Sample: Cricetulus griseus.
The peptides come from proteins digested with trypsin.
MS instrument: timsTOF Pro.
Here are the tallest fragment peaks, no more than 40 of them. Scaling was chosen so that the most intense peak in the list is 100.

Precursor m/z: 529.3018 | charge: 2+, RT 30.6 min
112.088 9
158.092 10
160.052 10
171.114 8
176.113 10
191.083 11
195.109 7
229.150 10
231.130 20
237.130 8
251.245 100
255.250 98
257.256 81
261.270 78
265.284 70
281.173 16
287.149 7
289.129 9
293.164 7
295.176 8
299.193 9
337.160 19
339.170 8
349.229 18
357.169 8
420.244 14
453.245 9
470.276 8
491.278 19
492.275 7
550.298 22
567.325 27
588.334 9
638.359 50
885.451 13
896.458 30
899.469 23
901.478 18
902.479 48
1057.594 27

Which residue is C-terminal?
R = arginine.

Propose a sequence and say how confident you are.
(tmtpro)-DAPPPTR (strong)

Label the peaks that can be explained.
Imm-R-NH3 (112.088), y1-NH3 (158.092), b1 (420.244), y4-NH3 (453.245), y4 (470.276), b2 (491.278), y5-NH3 (550.298), y5 (567.325), b3 (588.334), y6 (638.359), prec (1057.594)

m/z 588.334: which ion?
mz=588.334; ion=b3; description=the first 3 residues (DAP), charge 1+